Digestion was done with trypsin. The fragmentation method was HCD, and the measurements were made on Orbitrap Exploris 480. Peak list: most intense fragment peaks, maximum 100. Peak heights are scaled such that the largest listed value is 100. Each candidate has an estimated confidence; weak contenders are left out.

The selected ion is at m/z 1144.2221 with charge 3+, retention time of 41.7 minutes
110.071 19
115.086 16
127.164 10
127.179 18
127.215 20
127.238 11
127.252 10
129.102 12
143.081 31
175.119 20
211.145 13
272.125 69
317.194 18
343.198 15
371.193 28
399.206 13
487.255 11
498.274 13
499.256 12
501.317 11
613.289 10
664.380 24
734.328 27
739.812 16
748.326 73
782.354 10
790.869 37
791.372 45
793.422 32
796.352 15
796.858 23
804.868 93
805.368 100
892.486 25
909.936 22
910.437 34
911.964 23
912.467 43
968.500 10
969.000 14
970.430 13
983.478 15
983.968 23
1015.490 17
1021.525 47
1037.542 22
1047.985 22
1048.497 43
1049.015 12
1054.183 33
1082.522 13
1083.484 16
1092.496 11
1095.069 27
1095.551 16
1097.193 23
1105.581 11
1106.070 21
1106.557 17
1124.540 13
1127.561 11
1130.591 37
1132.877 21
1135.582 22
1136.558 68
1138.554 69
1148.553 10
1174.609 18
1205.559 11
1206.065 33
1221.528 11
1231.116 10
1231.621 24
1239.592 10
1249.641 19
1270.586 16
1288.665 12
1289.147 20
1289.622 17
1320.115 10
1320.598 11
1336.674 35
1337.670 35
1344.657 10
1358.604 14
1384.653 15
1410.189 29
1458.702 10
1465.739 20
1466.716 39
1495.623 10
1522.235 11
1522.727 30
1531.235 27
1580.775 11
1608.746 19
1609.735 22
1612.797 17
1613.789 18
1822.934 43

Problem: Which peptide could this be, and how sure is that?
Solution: {"AAEVQNNQDNHHHLPLFESIDEVEYAIAAR": "99%"}

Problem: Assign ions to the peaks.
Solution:
m/z 175.119: y1
m/z 317.194: y3
m/z 501.317: y5
m/z 664.380: y6
m/z 793.422: y7
m/z 892.486: y8
m/z 1021.525: y9
m/z 1136.558: y10
m/z 1249.641: y11
m/z 1336.674: y12
m/z 1465.739: y13
m/z 1612.797: y14
m/z 1822.934: y16
m/z 911.964: y16^2
m/z 968.500: y17^2
m/z 1105.581: y19^2
m/z 1231.116: y21^2
m/z 1466.716: y25^2
m/z 143.081: b2
m/z 272.125: b3
m/z 371.193: b4
m/z 499.256: b5
m/z 613.289: b6
m/z 970.430: b9
m/z 1221.528: b11
m/z 1358.604: b12
m/z 1495.623: b13
m/z 748.326: b13^2
m/z 1608.746: b14
m/z 804.868: b14^2
m/z 909.936: b16^2
m/z 983.478: b17^2
m/z 1047.985: b18^2
m/z 1205.559: b21^2
m/z 1231.621: y11-18
m/z 1522.235: y26-17^2
m/z 739.812: b13-17^2
m/z 796.352: b14-17^2
m/z 1082.522: b19-18^2
m/z 115.086: a2
m/z 343.198: a4
m/z 1138.554: precursor-17^3
m/z 211.145: internal LP
m/z 487.255: internal PLFE
m/z 110.071: immonium H
m/z 796.858: b14-17^2 iso1
m/z 805.368: b14^2 iso1
m/z 910.437: b16^2 iso1
m/z 912.467: y16^2 iso1
m/z 969.000: y17^2 iso1
m/z 1337.670: y12 iso1
m/z 1522.727: y26-17^2 iso1
m/z 1609.735: b14 iso1
m/z 1613.789: y14 iso1

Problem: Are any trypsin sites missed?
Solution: Zero.

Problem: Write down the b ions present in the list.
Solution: b2, b3, b4, b5, b6, b9, b11, b12, b13, b14, b16, b17, b18 and b21.

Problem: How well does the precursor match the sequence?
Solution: Theory gives m/z 1144.2185; the error is then +3.1 ppm.